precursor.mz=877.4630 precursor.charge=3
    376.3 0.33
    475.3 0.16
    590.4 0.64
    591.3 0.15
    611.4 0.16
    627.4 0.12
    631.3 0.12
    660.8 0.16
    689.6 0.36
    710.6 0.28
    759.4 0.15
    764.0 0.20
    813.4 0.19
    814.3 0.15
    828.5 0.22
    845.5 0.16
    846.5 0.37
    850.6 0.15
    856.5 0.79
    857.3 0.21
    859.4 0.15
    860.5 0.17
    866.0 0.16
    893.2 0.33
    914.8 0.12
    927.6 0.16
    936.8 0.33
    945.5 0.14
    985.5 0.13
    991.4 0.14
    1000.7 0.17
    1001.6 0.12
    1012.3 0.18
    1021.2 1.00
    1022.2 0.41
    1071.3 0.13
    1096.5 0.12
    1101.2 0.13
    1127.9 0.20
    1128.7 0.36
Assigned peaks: 376.3 y1 +K[+229.1629]; 627.4 y3 +HN; 813.4 y5 +GE; 985.5 y7 +TA; 660.8 b9++; 710.6 b10++ +V; 1071.3 y17++ or b17++
Best candidate: [+229.1629]-LM[+15.9949]ETQEEDVVLLTAGEHNK[+229.1629] (90%)
Modified residues: a TMT 6/10/11-plex tag on the N-terminus, oxidation on M2 and a TMT 6/10/11-plex tag on K19
Molecular formula: C107[13C]8H190N26[15N]2O39S
Precursor mass error: -0.1 ppm
Share of listed intensity explained: 14%
Observed mass: 2629.367 Da
Order not fixed by the main ion series: L1-V9, T13-A14, G15-E16, H17-N18

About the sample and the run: The sample originates from Homo sapiens. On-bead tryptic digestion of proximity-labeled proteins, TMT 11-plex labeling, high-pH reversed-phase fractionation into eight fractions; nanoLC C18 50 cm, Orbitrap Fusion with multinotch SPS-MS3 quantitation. Digestion protease: trypsin. Measured on Orbitrap Fusion (CID). Fragments were measured at unit resolution, so match them within 0.5 m/z.